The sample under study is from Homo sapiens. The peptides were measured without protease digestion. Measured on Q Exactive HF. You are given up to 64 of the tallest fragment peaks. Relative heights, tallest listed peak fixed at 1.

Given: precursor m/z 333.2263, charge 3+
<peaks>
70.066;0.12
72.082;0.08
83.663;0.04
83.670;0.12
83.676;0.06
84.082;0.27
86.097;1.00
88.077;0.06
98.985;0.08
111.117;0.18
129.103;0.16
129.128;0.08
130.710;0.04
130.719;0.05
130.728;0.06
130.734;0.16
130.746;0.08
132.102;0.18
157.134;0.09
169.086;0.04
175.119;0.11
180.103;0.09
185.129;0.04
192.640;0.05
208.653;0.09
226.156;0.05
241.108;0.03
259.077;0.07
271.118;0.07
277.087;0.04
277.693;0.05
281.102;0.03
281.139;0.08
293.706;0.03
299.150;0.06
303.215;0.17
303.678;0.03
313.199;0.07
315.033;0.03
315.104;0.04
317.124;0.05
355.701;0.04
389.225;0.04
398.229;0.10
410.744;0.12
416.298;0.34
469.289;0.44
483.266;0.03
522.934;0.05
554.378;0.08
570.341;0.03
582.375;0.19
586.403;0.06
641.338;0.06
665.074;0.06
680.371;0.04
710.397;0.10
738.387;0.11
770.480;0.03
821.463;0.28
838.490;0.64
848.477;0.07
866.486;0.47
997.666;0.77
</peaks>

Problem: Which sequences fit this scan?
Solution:
* GRVVGIIKR (99%)

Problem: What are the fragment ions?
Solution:
72.082  Imm-V
84.082  Imm-K-NH3
86.097  Imm-L/I
175.119  y1
208.653  y3^2
293.706  y5^2
303.215  y2
313.199  b3
416.298  y3
469.289  b5
554.378  a6
582.375  b6
586.403  y5
997.666  parent

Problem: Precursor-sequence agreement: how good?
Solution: The calculated m/z is 333.2258, so the error is +1.4 ppm.

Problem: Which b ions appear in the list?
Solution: b3, b5 and b6.

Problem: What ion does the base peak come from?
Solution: The ion at m/z 86.097 is Imm-L/I, corresponding to the immonium ion of leucine or isoleucine.